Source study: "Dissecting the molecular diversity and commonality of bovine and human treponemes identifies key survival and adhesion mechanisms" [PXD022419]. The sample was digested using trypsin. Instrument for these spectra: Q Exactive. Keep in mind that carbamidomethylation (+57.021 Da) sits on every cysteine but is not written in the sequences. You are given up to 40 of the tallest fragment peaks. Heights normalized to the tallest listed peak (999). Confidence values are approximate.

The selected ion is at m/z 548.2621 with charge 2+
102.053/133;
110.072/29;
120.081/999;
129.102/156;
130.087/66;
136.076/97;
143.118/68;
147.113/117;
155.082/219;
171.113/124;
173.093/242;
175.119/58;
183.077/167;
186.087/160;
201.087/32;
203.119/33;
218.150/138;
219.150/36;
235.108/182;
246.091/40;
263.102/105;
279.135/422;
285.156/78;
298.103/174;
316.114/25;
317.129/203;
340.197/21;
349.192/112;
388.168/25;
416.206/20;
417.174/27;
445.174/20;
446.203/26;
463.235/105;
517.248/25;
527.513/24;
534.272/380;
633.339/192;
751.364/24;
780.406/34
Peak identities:
m/z 147.113: y1 +K
m/z 218.150: y2 +A
m/z 349.192: y3 +M
m/z 463.235: y4 +N
m/z 534.272: y5 +A
m/z 633.339: y6 +V
m/z 780.406: y7 +F
m/z 201.087: b2 +EA
m/z 316.114: b3 +D
m/z 129.102: y1-H2O
m/z 130.087: y1-NH3
m/z 446.203: y4-NH3
m/z 517.248: y5-NH3
m/z 183.077: b2-H2O
m/z 298.103: b3-H2O
m/z 445.174: b4-H2O
m/z 102.053: a1
m/z 173.093: a2
m/z 143.118: internal VA-CO
m/z 171.113: internal VA
m/z 186.087: internal AN
m/z 235.108: internal DF-CO
m/z 246.091: internal NM
m/z 263.102: internal DF
m/z 285.156: internal VAN
m/z 317.129: internal ANM
m/z 388.168: internal ANMA
m/z 120.081: imm F
Interpretation: EADFVANMAK - 0.99
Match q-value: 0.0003; Order not shown by the fragments: E1-A2